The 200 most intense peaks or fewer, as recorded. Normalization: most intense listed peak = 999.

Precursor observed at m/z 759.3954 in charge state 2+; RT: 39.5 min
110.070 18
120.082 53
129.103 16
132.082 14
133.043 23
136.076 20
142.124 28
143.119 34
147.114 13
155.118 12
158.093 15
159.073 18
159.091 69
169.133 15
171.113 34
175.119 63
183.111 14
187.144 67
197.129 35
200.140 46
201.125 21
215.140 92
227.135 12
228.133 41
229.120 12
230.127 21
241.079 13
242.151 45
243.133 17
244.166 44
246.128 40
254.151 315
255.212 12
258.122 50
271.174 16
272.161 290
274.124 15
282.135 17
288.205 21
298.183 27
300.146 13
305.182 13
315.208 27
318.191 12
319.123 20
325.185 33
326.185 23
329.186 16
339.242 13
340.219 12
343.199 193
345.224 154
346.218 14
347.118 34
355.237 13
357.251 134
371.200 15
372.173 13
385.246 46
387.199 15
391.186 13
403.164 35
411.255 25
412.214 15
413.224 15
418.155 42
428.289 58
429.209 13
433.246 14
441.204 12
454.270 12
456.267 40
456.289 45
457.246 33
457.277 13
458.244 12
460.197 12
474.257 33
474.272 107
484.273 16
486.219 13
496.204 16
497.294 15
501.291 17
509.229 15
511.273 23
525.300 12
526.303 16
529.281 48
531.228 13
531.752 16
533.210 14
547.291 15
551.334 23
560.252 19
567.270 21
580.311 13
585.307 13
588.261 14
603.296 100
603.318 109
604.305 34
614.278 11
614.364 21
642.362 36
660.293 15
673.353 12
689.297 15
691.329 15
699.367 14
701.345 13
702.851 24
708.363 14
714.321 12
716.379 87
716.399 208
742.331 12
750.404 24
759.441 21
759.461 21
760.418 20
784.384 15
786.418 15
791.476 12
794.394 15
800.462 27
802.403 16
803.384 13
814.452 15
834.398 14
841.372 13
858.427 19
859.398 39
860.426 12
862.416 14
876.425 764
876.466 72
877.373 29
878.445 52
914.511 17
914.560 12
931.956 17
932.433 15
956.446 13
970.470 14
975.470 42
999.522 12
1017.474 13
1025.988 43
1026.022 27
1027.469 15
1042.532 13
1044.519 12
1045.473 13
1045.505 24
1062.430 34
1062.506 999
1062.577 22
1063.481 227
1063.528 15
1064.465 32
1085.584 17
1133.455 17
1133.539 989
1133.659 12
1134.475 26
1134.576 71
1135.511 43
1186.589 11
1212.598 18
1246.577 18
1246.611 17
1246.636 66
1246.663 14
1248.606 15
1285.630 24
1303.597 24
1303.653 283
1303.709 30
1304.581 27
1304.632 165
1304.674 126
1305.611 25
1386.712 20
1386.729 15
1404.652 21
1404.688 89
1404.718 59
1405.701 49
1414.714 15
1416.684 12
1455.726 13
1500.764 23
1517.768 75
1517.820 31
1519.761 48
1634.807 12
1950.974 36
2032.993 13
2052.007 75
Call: ITGLAWC[Carbamidomethyl]LEEGLR [50%]; else LTGLAWC[Carbamidomethyl]LEEGLR [50%]
Precursor neutral mass: 1516.776 Da
Labelled peaks (best match):
| m/z | ion |
|---|---|
| 133.043 | Imm-C(cam) |
| 143.119 | internal-GL-CO |
| 158.093 | y1-NH3 |
| 159.091 | Imm-W |
| 171.113 | internal-GL |
| 175.119 | y1 |
| 187.144 | a2 |
| 197.129 | b2-H2O |
| 215.140 | b2 |
| 230.127 | internal-AW-CO |
| 242.151 | internal-GLA |
| 243.133 | internal-LE |
| 244.166 | a3 |
| 246.128 | internal-C[Carbamidomethyl]L-CO |
| 254.151 | b3-H2O |
| 258.122 | internal-AW |
| 271.174 | y2-NH3 |
| 272.161 | b3 |
| 274.124 | internal-C[Carbamidomethyl]L |
| 288.205 | y2 |
| 319.123 | internal-WC[Carbamidomethyl]-CO |
| 343.199 | internal-TGLA |
| 345.224 | y3 |
| 347.118 | internal-WC[Carbamidomethyl] |
| 357.251 | a4 |
| 385.246 | b4 |
| 403.164 | internal-C[Carbamidomethyl]LE |
| 418.155 | internal-AWC[Carbamidomethyl] |
| 428.289 | a5 |
| 456.289 | b5 |
| 457.246 | y4-NH3 |
| 474.272 | y4 |
| 531.752 | y8 2+ |
| 567.270 | y9 2+ |
| 585.307 | y5-H2O |
| 603.318 | y5 |
| 614.364 | a6 |
| 642.362 | b6 |
| 699.367 | y6-NH3 |
| 702.851 | y12 2+ |
| 716.399 | y6 |
| 784.384 | b7-H2O |
| 802.403 | b7 |
| 858.427 | y7-H2O |
| 859.398 | y7-NH3 |
| 876.425 | y7 |
| 1044.519 | b9 |
| 1045.473 | y8-NH3 |
| 1062.506 | y8 |
| 1133.539 | y9 |
| 1212.598 | b11-H2O |
| 1246.636 | y10 |
| 1285.630 | y11-H2O |
| 1303.653 | y11 |
| 1386.712 | y12-H2O |
| 1404.688 | y12 |
| 1405.701 | y12 isotope |

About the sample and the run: Sample origin: Schistosoma haematobium. Recorded for this sample: strain: Egyptian strain. The proteins underwent trypsin digestion. Spectra from TripleTOF 5600.